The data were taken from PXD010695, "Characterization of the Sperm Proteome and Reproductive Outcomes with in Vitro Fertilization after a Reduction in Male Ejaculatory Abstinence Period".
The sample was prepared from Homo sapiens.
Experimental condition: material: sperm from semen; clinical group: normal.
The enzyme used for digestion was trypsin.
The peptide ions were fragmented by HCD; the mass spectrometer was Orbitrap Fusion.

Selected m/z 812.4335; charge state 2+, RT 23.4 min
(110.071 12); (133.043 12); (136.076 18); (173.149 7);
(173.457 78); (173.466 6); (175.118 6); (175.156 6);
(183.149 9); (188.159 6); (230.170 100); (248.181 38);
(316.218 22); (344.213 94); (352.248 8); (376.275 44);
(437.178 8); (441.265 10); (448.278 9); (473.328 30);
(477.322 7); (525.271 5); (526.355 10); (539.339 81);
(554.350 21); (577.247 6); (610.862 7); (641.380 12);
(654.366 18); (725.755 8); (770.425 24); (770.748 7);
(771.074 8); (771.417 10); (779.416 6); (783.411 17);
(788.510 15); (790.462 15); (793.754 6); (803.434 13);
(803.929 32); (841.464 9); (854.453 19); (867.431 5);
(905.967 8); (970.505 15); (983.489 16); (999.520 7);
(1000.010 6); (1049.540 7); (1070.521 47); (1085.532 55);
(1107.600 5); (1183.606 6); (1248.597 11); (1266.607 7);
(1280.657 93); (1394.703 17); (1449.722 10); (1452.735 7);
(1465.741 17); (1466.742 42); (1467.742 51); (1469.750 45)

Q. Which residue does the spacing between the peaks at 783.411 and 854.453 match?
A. Between the peaks lies a gap of 71.042, matching alanine (A), for which the residue mass is 71.037.

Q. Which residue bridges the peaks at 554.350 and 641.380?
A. A gap of 87.030 fits serine (S), residue mass 87.032.

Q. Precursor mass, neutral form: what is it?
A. Mass (neutral) 1622.852 Da, computed as (m/z − 1.00728) × 2.

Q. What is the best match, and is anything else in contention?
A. [+229.1629]-NPISEAEDYK[+229.1629] (0.99)

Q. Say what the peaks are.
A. y1 at 376.275, y2 at 539.339, y3 at 654.366, y4 at 783.411, y5 at 854.453, y6 at 983.489, y7 at 1070.521, y8 at 1183.606, y9 at 1280.657, b1 at 344.213, b2 at 441.265, b3 at 554.350, b4 at 641.380, b5 at 770.425, b6 at 841.464, b7 at 970.505, b8 at 1085.532, b9 at 1248.597, a1 at 316.218, a3 at 526.355, precursor-H2O^2 at 803.434, precursor-NH3^2 at 803.929, imm. Y at 136.076, tag ion at 230.170

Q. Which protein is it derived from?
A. Dynein regulatory complex subunit 3 (DRC3, Q9H069), residues 166 to 175.

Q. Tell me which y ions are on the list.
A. y1, y2, y3, y4, y5, y6, y7, y8 and y9.

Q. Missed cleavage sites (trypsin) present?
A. There are none.